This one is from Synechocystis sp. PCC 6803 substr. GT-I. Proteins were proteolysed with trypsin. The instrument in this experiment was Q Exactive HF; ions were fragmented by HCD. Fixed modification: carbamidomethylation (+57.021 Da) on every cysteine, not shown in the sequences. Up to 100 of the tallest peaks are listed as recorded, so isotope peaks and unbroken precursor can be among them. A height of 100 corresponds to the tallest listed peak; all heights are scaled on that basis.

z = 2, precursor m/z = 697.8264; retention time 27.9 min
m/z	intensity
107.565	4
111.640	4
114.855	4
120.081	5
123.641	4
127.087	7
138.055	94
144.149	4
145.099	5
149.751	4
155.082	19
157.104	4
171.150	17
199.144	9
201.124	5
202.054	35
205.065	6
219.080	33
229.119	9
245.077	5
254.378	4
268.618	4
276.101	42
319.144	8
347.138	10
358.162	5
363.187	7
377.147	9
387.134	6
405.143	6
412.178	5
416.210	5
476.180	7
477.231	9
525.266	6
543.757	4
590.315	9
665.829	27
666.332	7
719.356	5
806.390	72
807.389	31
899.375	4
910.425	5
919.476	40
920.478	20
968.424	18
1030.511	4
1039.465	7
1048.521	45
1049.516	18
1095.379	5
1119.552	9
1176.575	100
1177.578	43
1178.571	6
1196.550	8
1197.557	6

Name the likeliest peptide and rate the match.
  AM(ox)GAEISELNSEK, 0.99

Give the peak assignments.
155.08 [b2-CH4SO], 201.12 [int. IS], 205.07 [int. M(ox)G], 219.08 [b2], 276.10 [b3], 319.14 [a4], 347.14 [b4], 363.19 [y3], 405.14 [int. M(ox)GAE], 476.18 [b5], 477.23 [y4], 525.27 [b6-CH4SO], 590.32 [y5], 665.83 [p-CH4SO^2+], 666.33 [p-CH4SO^2+ iso1], 719.36 [y6], 806.39 [y7], 807.39 [y7 iso1], 919.48 [y8], 920.48 [y8 iso1], 1030.51 [y9-H2O], 1048.52 [y9], 1049.52 [y9 iso1], 1119.55 [y10], 1176.58 [y11], 1177.58 [y11 iso1]

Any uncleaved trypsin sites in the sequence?
It has none.

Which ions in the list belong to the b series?
b2, b3, b4 and b5.